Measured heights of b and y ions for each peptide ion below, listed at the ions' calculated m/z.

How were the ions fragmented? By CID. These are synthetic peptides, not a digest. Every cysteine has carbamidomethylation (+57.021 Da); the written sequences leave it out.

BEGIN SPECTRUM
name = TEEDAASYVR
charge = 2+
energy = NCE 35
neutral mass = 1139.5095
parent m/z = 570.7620
175.119: 80 y1
231.098: 749 b2
274.187: 190 y2
298.164: 40 y5²⁺
360.140: 240 b3
391.196: 10 y7²⁺
437.251: 500 y3
455.717: 90 y8²⁺
475.167: 230 b4
520.238: 110 y9²⁺
524.283: 999 y4
546.204: 370 b5
END SPECTRUM

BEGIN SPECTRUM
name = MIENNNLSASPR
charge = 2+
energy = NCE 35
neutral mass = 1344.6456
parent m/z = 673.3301
245.132: 140 b2
272.172: 390 y2
359.204: 839 y3
374.174: 130 b3
430.241: 300 y4
486.746: 20 y9²⁺
488.217: 60 b4
517.273: 999 y5
551.268: 470 y10²⁺
602.260: 110 b5
607.810: 140 y11²⁺
630.357: 240 y6
716.303: 60 b6
744.400: 220 y7
829.387: 250 b7
858.443: 190 y8
916.419: 60 b8
972.486: 460 y9
987.456: 260 b9
1074.488: 190 b10
1101.528: 589 y10
1214.612: 10 y11
END SPECTRUM

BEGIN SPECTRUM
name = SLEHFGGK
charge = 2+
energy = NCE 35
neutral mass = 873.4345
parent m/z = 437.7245
147.113: 30 y1
201.123: 230 b2
261.156: 90 y3
273.145: 20 y5²⁺
330.166: 40 b3
337.666: 170 y6²⁺
394.208: 160 y7²⁺
408.224: 210 y4
467.225: 90 b4
545.283: 370 y5
614.293: 100 b5
671.315: 30 b6
674.326: 999 y6
728.336: 80 b7
END SPECTRUM

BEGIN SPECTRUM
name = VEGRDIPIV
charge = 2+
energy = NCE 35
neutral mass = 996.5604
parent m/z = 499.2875
229.118: 40 b2
231.170: 20 y2
328.223: 320 y3
335.680: 20 b6²⁺
384.206: 440 b7²⁺
385.232: 20 y7²⁺
441.307: 999 y4
442.241: 60 b4
449.753: 40 y8²⁺
556.334: 10 y5
557.268: 30 b5
670.352: 460 b6
767.405: 20 b7
769.457: 70 y7
880.489: 120 b8
END SPECTRUM

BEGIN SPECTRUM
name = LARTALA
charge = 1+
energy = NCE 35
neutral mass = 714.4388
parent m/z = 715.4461
341.230: 190 b3
442.277: 100 b4
513.314: 120 b5
531.325: 170 y5
602.362: 50 y6
626.398: 999 b6
END SPECTRUM

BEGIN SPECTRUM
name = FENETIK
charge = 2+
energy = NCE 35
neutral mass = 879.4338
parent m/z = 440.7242
147.113: 30 y1
260.197: 20 y2
277.118: 290 b2
361.245: 40 y3
391.161: 10 b3
490.287: 50 y4
520.204: 20 b4
604.330: 999 y5
621.251: 10 b5
733.373: 180 y6
734.336: 80 b6
END SPECTRUM